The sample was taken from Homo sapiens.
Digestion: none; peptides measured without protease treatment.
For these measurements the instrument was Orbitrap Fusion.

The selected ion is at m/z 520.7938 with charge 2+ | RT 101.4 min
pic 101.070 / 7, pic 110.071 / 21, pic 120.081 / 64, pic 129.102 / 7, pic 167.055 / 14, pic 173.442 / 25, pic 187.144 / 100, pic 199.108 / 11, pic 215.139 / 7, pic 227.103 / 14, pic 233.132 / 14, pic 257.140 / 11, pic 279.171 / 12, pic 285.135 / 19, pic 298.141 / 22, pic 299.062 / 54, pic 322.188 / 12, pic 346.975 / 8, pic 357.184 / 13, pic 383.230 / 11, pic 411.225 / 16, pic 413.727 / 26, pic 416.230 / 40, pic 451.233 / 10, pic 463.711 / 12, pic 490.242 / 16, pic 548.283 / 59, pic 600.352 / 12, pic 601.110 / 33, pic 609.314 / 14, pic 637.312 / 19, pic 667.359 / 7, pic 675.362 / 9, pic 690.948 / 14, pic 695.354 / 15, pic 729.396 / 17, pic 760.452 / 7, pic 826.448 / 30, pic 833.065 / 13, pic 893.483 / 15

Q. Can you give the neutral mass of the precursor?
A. That works out to 1039.573 Da: (m/z − 1.00728) × 2.

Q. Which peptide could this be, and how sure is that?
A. TLPEAIHFL
Confidence: 99%
Also possible: n/a

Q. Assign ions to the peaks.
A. {"110.071": "imm(H)", "120.081": "imm(F)", "187.144": "a2+", "215.139": "b2+", "279.171": "y2+", "298.141": "internal-PEA", "322.188": "internal-AIH", "411.225": "internal-LPEA", "413.727": "y7++", "416.230": "y3+", "451.233": "internal-EAIH", "548.283": "internal-PEAIH", "600.352": "y5+", "695.354": "internal-PEAIHF", "729.396": "y6+", "826.448": "y7+"}

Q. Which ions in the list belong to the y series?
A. y2, y3, y5, y6 and y7.

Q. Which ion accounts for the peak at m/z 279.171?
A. The peak at m/z 279.171 comes from y2+, that is, the last 2 residues (FL), charge 1+.

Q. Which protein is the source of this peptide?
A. Protein flightless-1 homolog (FLII, Q13045), residues 354 to 362.

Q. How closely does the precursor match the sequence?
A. Theoretical m/z = 520.7924, thus error = +2.7 ppm.